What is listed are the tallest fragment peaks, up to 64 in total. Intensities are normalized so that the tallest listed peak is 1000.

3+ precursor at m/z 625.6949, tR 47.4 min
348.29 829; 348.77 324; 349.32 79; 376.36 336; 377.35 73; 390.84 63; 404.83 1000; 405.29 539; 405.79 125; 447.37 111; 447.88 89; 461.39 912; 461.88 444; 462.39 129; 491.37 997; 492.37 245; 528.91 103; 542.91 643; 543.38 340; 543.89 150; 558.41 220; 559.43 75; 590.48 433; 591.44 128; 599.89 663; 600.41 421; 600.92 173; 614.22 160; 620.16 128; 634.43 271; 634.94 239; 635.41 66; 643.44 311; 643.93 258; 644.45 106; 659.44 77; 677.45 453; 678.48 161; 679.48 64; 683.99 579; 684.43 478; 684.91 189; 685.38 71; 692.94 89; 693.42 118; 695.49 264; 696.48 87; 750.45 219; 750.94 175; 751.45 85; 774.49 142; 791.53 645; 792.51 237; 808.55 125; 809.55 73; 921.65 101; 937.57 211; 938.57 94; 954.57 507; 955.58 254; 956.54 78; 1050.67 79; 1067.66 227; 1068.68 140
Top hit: [TMT6plex]-VGTAHIIYNSVDK[TMT6plex]
Posterior probability: 99%
Not ruled out: none found
Elemental formula: C79[13C]8H141N19[15N]2O24
Precursor error: -2.1 ppm
Cleavages seen: 9 of 12
Order taken from the database: V1-A4
Peak assignments: b_5++ (348.29); y_1 (376.36); y_1 M+1 (377.35); b_6++ (404.83); b_7++ (461.39); y_2 (491.37); y_2 M+1 (492.37); b_8++ (542.91); b_4 (558.41); b_4 M+1 (559.43); y_3 (590.48); y_3 M+1 (591.44); b_9++ (599.89); b_10-H2O++ (634.43); b_10++ (643.44); y_4 (677.45); y_4 M+1 (678.48); b_11-H2O++ (683.99); b_11++ (692.94); b_5 (695.49); b_5 M+1 (696.48); b_12++ (750.45); y_5 (791.53); y_5 M+1 (792.51); b_6 (808.55); b_6 M+1 (809.55); b_7 (921.65); y_6-NH3 (937.57); y_6-NH3 M+1 (938.57); y_6 (954.57); y_6 M+1 (955.58); y_7-NH3 (1050.67); y_7 (1067.66); y_7 M+1 (1068.68)

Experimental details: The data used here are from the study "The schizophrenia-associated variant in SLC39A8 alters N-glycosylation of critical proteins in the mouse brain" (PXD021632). Sample details: organism: Mus musculus; material: cerebral cortex; time: adult; extract: N-glycopeptides (HILIC and multi-lectin enrichment, PNGase F deglycosylated); fraction: 12. Protein digestion was performed with trypsin. Instrument: Orbitrap Fusion Lumos; fragmentation: CID. Fragments were measured at unit resolution, so match them within 0.5 m/z.